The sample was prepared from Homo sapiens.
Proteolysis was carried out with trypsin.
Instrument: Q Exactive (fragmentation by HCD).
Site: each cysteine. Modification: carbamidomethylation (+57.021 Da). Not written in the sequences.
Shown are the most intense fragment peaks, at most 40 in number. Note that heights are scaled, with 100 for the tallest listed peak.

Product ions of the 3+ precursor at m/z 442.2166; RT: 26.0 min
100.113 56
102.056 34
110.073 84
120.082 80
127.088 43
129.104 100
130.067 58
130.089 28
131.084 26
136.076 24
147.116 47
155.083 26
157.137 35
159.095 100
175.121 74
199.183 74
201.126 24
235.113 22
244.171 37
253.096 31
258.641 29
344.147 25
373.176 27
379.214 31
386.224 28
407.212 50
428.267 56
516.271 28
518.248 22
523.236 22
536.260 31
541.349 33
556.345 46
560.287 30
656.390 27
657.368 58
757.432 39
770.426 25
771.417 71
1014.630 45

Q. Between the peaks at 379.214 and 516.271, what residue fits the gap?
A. The gap amounts to 137.057; the matching residue is histidine (H) at residue mass 137.059.

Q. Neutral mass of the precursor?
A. 1323.628 Da, calculated as (m/z − 1.00728) × 3.

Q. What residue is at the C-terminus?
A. Arginine, symbol R.

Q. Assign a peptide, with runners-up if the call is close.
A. DHWDAAIHGFR, very strong

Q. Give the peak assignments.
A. y1 at 175.121 | y3 at 379.214 | y4 at 516.271 | y4²⁺ at 258.641 | y7²⁺ at 386.224 | b2 at 253.096 | immonium H at 110.073 | immonium F at 120.082 | immonium W at 159.095

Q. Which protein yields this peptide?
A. Alpha-ketoglutarate-dependent dioxygenase alkB homolog 7, mitochondrial (ALKBH7, Q9BT30), residues 64 to 74.

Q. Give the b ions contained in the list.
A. b2.

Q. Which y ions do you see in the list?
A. y1, y3, y4 and y7.

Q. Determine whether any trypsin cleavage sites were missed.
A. The peptide contains none.